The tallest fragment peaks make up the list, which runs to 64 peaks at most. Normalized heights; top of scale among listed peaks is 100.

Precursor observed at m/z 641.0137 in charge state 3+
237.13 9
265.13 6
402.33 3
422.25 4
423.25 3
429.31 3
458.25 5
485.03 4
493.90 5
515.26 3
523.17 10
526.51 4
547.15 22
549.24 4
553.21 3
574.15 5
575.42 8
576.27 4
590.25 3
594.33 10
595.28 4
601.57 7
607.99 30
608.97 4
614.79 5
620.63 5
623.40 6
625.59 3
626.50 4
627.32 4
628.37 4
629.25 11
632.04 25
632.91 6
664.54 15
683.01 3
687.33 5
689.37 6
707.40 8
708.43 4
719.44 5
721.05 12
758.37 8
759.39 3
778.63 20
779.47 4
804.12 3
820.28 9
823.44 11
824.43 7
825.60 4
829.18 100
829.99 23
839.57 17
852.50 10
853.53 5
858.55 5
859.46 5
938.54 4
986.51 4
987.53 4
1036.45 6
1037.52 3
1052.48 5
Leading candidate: TYTDLIPGTADAVNTLKK [strong, 90%]
Molecular formula: C85H141N21O29 | Bond coverage: 5 of 17 | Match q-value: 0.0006 | Observed mass: 1920.019 Da | Order taken from the database: T1-Y2, P7-K18
Ions assigned: 237.13: a2; 265.13: b2; 547.15: y16-H2O^3; 594.33: b5; 595.28: b5 13C; 607.99: y12^2; 664.54: y13^2; 689.37: b6-H2O; 707.40: b6; 708.43: b6 13C; 721.05: y14^2; 778.63: y15^2; 820.28: y16-H2O^2 or y16-NH3^2; 829.18: y16^2

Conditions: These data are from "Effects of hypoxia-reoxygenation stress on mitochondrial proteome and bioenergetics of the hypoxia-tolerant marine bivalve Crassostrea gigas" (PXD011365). Biological source: Magallana gigas. Sample details: material: gill mitochondria; extract: phosphoprotein-enriched mitochondrial proteins. For digestion, trypsin was used. Fragment m/z values are accurate only to about 0.5.